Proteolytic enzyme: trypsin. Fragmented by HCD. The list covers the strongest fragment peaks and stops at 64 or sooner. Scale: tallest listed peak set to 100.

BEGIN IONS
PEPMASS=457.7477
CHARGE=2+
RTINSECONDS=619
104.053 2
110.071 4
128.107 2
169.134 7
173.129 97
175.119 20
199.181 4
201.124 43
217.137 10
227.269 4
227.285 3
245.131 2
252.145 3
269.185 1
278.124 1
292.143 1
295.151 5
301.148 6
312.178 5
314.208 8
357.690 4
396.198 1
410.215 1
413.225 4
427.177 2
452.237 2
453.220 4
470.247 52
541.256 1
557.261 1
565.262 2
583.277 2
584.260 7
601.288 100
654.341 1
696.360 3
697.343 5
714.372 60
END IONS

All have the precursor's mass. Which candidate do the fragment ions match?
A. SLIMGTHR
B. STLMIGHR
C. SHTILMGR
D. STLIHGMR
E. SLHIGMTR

Answer: A

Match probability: 99%
Peak labels: y(1) (175.12); y(2) (312.18); y(3) (413.23); y(4) (470.25); y(5) (601.29); y(5)++ (301.15); y(6) (714.37); y(6)++ (357.69); b(2) (201.12); b(3) (314.21); y(2)-NH3 (295.15); y(3)-NH3 (396.20); y(4)-H2O (452.24); y(4)-NH3 (453.22); y(5)-H2O (583.28); y(5)-NH3 (584.26); y(5)-H2O++ (292.14); y(6)-H2O (696.36); y(6)-NH3 (697.34); a(2) (173.13); int IM-CO (217.14); int IM (245.13); int MGTH (427.18); imm M (104.05); imm H (110.07)